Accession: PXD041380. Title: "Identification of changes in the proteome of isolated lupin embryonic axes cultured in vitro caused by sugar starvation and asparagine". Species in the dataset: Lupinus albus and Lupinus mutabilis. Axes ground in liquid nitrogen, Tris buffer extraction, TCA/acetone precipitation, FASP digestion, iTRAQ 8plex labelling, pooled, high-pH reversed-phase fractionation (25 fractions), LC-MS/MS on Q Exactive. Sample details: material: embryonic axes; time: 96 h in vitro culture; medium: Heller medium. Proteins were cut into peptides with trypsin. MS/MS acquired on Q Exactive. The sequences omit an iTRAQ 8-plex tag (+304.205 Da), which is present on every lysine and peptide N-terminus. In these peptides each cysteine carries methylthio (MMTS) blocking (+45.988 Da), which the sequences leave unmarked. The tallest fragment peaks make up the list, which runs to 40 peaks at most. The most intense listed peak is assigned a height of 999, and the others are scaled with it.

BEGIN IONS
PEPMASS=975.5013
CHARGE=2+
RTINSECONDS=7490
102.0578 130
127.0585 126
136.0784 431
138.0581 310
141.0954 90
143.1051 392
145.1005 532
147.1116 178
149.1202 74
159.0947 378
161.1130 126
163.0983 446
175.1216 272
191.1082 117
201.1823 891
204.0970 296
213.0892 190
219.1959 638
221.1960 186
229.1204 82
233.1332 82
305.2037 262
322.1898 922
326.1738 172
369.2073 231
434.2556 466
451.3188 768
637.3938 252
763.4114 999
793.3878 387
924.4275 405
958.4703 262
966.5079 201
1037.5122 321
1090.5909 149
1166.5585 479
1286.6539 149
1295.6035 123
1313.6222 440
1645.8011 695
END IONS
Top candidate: ETEEMLEFWK
Certainty: 90%
Molecular formula: C75[13C]14H136N18[15N]2O26S | Intensity explained: 28% | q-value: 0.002 | Order not shown by the fragments: T2-E4
Peak labels:
451.32  y(1) +K
637.39  y(2) +W
434.26  b(1) +E
793.39  b(4) +TEE
924.43  b(5) +M
1037.51  b(6) +L
1166.56  b(7) +E
1313.62  b(8) +F
1295.60  b(8)-H2O
966.51  precursor-H2O++